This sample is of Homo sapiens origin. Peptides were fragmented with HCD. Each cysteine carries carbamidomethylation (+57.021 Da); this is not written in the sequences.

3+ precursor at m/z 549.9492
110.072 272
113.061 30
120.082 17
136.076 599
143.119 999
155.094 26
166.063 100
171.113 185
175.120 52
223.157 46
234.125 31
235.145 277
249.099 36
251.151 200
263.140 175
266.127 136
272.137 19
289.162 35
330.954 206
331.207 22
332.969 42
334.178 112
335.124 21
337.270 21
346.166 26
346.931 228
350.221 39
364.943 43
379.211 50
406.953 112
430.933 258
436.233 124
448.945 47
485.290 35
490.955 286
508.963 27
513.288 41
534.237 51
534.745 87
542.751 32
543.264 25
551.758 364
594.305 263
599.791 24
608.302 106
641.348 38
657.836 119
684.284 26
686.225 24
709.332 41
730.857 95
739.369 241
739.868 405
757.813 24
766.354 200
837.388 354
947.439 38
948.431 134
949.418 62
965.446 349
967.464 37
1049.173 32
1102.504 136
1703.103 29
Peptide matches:
1. GIYVIHQAGN[Deamidated]GTFNR (99%)
Elemental formula: C73H110N22O22
Monoisotopic mass: 1646.8165 Da
Precursor mass error: +5.6 ppm
Species: Homo sapiens
Precursor neutral mass: 1646.826 Da
Residues the ladder does not order: G1-I2, G11-T12
Ion assignments: 143.119 [a_2], 136.076 [imm(Y)], 739.868 [y_13^2+i], 551.758 [y_10^2], 837.388 [y_8], 965.446 [y_9], 235.145 [int. YV-CO], 110.072 [imm(H)], 594.305 [y_5], 739.369 [y_13^2], 251.151 [int. IH], 766.354 [y_7], 171.113 [b_2], 263.140 [int. YV], 266.127 [int. HQ], 1102.504 [y_10], 948.431 [y_9-NH3], 436.233 [y_3], 657.836 [y_12^2], 334.178 [b_3], 608.302 [y_11^2], 730.857 [y_13-NH3^2], 175.120 [y_1], 379.211 [int. IHQ], 223.157 [int. IH-CO], 709.332 [y_6], 513.288 [int. YVIH], 350.221 [int. VIH], 947.439 [y_9-H2O], 289.162 [y_2], 542.751 [y_10-H2O^2], 346.166 [y_6-H2O^2], 599.791 [y_11-NH3^2], 272.137 [y_2-NH3], 120.082 [imm(F)]